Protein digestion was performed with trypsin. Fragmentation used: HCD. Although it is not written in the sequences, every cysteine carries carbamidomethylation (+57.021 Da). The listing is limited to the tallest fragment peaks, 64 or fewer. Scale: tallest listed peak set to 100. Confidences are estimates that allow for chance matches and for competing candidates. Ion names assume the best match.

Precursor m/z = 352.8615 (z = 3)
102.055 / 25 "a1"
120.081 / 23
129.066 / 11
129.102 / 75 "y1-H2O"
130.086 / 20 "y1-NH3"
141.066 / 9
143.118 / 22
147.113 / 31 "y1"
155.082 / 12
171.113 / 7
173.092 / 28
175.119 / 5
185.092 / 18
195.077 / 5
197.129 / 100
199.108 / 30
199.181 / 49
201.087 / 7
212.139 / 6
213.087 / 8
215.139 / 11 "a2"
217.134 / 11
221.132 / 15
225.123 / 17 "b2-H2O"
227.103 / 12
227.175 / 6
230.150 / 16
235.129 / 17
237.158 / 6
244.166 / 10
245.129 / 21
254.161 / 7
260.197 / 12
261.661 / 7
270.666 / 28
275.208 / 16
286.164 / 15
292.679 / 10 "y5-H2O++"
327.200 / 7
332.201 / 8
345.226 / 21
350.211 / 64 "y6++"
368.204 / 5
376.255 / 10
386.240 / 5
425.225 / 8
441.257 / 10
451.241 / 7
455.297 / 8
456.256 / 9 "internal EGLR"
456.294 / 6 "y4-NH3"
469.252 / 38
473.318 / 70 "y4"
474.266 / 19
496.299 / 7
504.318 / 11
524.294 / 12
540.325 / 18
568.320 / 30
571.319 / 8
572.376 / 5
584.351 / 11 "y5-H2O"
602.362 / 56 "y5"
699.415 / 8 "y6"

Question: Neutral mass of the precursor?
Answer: 1055.563 Da [(m/z − 1.00728) × 3].

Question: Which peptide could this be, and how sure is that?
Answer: {"ELDPEGLRK": 0.98}

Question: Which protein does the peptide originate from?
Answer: Protein OS-9 (Os9, Q8K2C7), residues 479 to 487.

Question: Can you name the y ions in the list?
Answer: y1, y4, y5 and y6.